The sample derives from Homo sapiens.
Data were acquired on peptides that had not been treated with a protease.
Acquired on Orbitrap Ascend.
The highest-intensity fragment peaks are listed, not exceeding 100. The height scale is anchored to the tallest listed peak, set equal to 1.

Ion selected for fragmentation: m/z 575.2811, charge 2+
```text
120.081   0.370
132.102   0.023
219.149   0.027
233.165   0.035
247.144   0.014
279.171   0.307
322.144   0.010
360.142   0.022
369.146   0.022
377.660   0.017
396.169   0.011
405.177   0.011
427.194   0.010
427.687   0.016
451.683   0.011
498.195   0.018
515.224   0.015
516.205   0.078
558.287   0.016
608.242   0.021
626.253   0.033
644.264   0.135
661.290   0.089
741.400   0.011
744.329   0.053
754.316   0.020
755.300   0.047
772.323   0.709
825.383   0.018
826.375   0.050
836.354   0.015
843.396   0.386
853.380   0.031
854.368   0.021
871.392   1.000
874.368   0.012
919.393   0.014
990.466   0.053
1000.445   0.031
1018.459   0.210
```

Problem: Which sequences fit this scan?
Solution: ERDDQQVFI - 99%

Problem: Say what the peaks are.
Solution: 132.102 (y(1)+) | 279.171 (y(2)+) | 516.205 (b(4)+) | 644.264 (b(5)+) | 772.323 (b(6)+) | 871.392 (b(7)+) | 1018.459 (b(8)+) | 498.195 (b(4)-H2O+) | 626.253 (b(5)-H2O+) | 754.316 (b(6)-H2O+) | 755.300 (b(6)-NH3+) | 377.660 (b(6)-H2O++) | 853.380 (b(7)-H2O+) | 854.368 (b(7)-NH3+) | 427.194 (b(7)-H2O++) | 427.687 (b(7)-NH3++) | 1000.445 (b(8)-H2O+) | 744.329 (a(6)+) | 843.396 (a(7)+) | 990.466 (a(8)+) | 219.149 (internal-VF-CO) | 247.144 (internal-VF) | 515.224 (internal-RDDQ) | 120.081 (imm. F)

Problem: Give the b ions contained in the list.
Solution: b4, b5, b6, b7 and b8.

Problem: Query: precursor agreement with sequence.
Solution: Error +1.3 ppm vs. calculated m/z 575.2804.